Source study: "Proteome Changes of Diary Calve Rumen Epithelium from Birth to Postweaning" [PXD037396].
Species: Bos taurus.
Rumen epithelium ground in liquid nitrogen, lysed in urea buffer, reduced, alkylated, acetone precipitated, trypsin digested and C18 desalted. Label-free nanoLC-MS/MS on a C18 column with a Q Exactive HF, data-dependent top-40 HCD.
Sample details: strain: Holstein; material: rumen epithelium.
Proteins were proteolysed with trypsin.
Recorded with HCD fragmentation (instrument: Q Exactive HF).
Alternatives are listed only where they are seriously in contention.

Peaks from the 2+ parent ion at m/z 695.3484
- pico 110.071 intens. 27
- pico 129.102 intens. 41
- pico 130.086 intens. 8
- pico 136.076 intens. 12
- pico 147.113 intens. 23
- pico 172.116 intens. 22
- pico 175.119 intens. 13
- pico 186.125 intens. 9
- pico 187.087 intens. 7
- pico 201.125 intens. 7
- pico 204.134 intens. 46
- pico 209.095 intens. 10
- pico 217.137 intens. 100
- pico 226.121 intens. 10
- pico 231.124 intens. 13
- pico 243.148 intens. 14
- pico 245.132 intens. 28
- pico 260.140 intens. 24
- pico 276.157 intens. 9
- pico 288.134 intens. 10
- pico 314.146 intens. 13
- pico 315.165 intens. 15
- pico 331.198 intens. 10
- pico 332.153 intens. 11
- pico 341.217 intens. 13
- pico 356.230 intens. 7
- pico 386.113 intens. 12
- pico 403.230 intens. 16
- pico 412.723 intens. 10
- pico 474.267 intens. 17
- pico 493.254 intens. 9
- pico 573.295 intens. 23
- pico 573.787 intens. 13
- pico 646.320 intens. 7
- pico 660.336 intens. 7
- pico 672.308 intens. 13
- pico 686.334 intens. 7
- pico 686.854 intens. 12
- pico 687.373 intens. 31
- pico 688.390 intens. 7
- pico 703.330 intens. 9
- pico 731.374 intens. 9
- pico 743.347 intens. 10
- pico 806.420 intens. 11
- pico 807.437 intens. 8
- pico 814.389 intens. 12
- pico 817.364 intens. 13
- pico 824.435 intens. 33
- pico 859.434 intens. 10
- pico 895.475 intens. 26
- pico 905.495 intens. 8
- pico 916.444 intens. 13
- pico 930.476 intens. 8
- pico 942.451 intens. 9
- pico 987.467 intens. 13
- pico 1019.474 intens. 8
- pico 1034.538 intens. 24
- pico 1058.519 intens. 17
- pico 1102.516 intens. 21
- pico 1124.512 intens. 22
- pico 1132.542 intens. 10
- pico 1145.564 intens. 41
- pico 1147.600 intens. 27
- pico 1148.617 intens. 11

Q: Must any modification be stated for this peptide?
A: No, none to report.

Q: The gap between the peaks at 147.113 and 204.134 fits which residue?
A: The residue mass of glycine (G) is 57.021, which matches the gap of 57.021.

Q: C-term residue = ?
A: Lysine, K.

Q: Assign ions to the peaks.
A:
| m/z | ion |
|---|---|
| 110.07 | immonium H |
| 129.10 | y(1)-H2O |
| 130.09 | y(1)-NH3 |
| 136.08 | immonium Y |
| 147.11 | y(1) |
| 186.13 | y(2)-H2O |
| 201.13 | IS internal |
| 204.13 | y(2) |
| 217.14 | a(2) |
| 245.13 | b(2) |
| 315.17 | y(3)-NH3 |
| 403.23 | y(4) |
| 412.72 | y(8)(2+) |
| 474.27 | y(5) |
| 573.30 | y(11)(2+) |
| 687.37 | y(7) |
| 703.33 | b(6) |
| 817.36 | b(7) |
| 824.44 | y(8) |
| 895.48 | y(9) |
| 916.44 | b(8) |
| 987.47 | b(9) |
| 1058.52 | b(10) |
| 1145.56 | y(11) |

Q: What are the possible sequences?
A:
- MISYAHNVAAQGK (firm, 99%)

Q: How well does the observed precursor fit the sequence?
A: Theoretical m/z = 695.3508, thus error = -3.5 ppm.

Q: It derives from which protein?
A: Rab GDP dissociation inhibitor alpha (GDI1, P21856), residues 336 to 348.

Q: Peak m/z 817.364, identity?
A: m/z 817.364 is identified as b(7), representing the first 7 residues (MISYAHN), charge 1+.

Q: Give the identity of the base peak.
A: The ion at m/z 217.137 is a(2), corresponding to the first 2 residues (MI), charge 1+, minus CO.